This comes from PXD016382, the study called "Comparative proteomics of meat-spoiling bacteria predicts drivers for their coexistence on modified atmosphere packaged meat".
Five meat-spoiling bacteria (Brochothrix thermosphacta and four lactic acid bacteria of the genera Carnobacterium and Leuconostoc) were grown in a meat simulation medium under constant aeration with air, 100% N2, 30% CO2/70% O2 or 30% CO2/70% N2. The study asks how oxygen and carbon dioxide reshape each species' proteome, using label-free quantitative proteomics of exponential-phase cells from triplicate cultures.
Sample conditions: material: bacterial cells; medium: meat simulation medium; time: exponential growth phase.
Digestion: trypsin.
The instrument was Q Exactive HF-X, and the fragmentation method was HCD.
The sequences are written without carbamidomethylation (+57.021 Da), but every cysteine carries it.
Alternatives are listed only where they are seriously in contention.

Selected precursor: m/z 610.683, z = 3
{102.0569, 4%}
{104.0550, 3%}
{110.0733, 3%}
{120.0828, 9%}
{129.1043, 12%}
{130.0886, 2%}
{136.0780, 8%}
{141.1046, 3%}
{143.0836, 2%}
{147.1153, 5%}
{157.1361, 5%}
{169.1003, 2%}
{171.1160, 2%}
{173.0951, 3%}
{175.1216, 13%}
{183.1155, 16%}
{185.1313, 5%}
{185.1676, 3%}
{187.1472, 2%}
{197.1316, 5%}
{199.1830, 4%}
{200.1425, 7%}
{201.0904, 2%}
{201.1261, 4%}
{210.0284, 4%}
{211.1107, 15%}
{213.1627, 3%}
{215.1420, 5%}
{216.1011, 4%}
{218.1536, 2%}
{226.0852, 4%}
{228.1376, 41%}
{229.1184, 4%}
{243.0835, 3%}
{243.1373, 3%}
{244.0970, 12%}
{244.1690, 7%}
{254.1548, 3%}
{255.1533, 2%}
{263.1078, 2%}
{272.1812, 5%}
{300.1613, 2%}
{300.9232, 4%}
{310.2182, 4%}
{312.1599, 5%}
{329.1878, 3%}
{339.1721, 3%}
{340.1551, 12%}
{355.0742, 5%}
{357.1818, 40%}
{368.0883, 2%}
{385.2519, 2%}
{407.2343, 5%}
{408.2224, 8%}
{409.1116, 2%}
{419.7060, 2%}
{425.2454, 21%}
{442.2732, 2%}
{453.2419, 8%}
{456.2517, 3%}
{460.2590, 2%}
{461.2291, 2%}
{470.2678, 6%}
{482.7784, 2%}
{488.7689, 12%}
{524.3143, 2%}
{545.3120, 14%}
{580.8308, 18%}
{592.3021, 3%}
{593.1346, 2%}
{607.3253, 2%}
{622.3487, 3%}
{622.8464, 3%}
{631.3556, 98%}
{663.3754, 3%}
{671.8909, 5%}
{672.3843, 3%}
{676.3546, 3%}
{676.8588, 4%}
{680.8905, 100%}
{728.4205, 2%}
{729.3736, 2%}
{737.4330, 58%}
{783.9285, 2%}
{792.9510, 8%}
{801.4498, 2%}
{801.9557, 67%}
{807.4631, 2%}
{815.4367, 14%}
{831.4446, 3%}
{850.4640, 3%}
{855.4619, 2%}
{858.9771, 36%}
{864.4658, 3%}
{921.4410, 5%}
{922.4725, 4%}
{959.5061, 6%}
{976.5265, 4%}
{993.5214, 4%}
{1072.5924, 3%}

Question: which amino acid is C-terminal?
Arginine (R)

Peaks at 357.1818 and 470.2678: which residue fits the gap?
The distance between the peaks is 113.0860, which fits the residue mass of leucine or isoleucine (L/I), 113.0841.

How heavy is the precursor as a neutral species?
The m/z less the proton mass (1.00728), all multiplied by 3, is 1829.027 Da.

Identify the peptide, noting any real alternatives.
LNELVTALGASESTIRR [99%]

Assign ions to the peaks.
102.06 [E immonium]; 157.14 [AL-CO internal]; 171.12 [LG internal]; 173.10 [TA internal]; 175.12 [y1]; 183.12 [VT-H2O internal]; 185.13 [AL internal]; 185.17 [LV-CO internal]; 187.15 [TI-CO internal]; 197.13 [TI-H2O internal]; 200.14 [a2]; 201.13 [VT internal]; 211.11 [b2-NH3]; 213.16 [LV internal]; 215.14 [TI internal]; 216.10 [GAS internal]; 226.09 [NE-H2O internal]; 228.14 [b2]; 243.14 [EL internal]; 244.10 [NE internal]; 329.19 [a3]; 339.17 [b3-H2O]; 340.16 [b3-NH3]; 357.18 [b3]; 385.25 [LVTA internal]; 442.27 [a4]; 453.24 [b4-NH3]; 456.25 [NELV internal]; 460.26 [y8²⁺]; 470.27 [b4]; 488.77 [y9²⁺]; 545.31 [y10²⁺]; 580.83 [y11²⁺]; 622.35 [y12-H2O²⁺]; 622.85 [y12-NH3²⁺]; 631.36 [y12²⁺]; 671.89 [y13-H2O²⁺]; 680.89 [y13²⁺]; 737.43 [y14²⁺]; 792.95 [y15-H2O²⁺]; 801.96 [y15²⁺]; 831.44 [y7-NH3]; 850.46 [y16-NH3²⁺]; 858.98 [y16²⁺]; 959.51 [y9-NH3]; 976.53 [y9]; 1072.59 [y10-NH3]

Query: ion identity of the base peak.
The signal at m/z 680.8905 is annotated y13²⁺: the last 13 residues (VTALGASESTIRR), charge 2+.